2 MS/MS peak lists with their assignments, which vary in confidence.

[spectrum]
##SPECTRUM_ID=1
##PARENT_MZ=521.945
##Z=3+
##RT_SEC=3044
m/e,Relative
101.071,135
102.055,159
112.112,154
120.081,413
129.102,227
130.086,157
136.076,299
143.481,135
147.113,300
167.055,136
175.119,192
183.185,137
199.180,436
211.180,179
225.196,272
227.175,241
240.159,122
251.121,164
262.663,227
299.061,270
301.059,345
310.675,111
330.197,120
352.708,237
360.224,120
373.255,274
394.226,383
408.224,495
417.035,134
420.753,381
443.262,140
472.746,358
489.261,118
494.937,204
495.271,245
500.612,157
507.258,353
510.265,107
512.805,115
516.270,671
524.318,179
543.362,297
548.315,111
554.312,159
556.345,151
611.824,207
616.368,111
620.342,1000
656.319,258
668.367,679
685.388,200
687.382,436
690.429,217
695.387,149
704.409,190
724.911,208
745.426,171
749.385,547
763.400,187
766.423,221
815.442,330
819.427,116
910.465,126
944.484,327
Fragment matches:
147.113 → y1+
360.224 → y3+
507.258 → y4+
620.342 → y5+
310.675 → y5++
749.385 → y6+
656.319 → y10++
524.318 → b4+
262.663 → b4++
687.382 → b5+
815.442 → b6+
408.224 → b6++
944.484 → b7+
472.746 → b7++
129.102 → y1-H2O+
130.086 → y1-NH3+
443.262 → y4-CH4SO+
556.345 → y5-CH4SO+
685.388 → y6-CH4SO+
112.112 → a1+
225.196 → a2+
500.612 → parent-CH4SO+++
516.270 → parent-NH3+++
101.071 → imm Q
102.055 → imm E
136.076 → imm Y
Call: (+26)-LLRDYQELM(ox)NVK [0.75]

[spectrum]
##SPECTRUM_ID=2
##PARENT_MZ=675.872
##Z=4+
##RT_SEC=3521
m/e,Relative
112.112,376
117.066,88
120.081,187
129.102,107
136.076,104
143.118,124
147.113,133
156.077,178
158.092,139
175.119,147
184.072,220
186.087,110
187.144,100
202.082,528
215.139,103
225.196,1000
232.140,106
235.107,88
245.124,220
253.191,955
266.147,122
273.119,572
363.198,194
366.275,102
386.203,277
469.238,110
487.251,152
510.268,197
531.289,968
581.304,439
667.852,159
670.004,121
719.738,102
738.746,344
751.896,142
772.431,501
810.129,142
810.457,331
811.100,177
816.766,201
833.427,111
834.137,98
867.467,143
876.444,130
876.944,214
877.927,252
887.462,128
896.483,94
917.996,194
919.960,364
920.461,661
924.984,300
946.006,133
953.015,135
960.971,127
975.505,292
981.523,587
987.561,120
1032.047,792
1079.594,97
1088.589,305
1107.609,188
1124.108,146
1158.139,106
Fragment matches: none
Call: no peptide assigned

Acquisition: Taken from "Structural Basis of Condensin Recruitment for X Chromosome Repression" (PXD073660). Organism of origin: Caenorhabditis elegans. The study asks how the C. elegans dosage compensation condensin IDC is recruited to the X chromosomes and identifies SDC-3 as an adaptor binding the DPY-27 elbow. Purified recombinant condensin IDC subcomplexes and SDC-3 fragments were cross-linked with BS3 and analysed by cross-linking mass spectrometry to support cryo-EM structural modelling. Recombinant proteins cross-linked with 0.5 mM BS3, cross-linked bands excised from SDS-PAGE, in-gel trypsin digest; Vanquish Neo with 50 cm µPAC Neo column, 60 min gradient; Orbitrap Ascend DDA, stepped HCD. Cleavage enzyme: trypsin. Instrument for these spectra: Orbitrap Ascend.